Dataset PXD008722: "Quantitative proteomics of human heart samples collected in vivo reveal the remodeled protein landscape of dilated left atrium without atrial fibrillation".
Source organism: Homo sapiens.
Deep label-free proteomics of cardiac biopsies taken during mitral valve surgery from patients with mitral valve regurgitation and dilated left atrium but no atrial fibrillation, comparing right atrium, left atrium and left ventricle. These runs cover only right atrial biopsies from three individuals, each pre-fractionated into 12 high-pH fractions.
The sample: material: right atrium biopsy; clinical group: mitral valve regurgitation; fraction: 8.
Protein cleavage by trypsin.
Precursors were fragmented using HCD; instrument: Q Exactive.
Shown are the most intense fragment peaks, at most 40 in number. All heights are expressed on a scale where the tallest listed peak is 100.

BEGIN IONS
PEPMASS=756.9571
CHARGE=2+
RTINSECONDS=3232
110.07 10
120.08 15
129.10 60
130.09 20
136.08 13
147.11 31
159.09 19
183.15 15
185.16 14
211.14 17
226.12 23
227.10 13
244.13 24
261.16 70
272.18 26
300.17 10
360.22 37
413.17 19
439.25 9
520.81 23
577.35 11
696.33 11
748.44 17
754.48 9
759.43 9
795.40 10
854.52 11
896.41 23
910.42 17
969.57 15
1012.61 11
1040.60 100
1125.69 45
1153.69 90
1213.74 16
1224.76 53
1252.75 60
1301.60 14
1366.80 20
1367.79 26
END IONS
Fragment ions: 120.08 is immonium F, 129.10 is y1-H2O, 130.09 is y1-NH3, 147.11 is y1, 159.09 is immonium W, 183.15 is int PL-CO, 211.14 is int PL, 244.13 is y2-NH3, 261.16 is y2, 272.18 is a2, 300.17 is b2, 360.22 is y3, 520.81 is b9++, 577.35 is b10++, 748.44 is prec-NH3++, 754.48 is y7, 759.43 is b6, 969.57 is b8, 1012.61 is a9, 1040.60 is b9, 1125.69 is a10, 1153.69 is b10, 1213.74 is y11, 1224.76 is a11, 1252.75 is b11, 1366.80 is b12, 1367.79 is b12 iso1
Possible identities: {"WLGFRVPLAIVNK": 0.99}
Elemental formula: C74H117N19O15
Mass error: +1.3 ppm
Intensity explained: 82%
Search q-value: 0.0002
Protein match: Cytoplasmic dynein 1 heavy chain 1 (DYNC1H1, Q14204)
Neutral mass: 1511.900 Da
Order taken from the database: W1-L2, G3-V6, P7-L8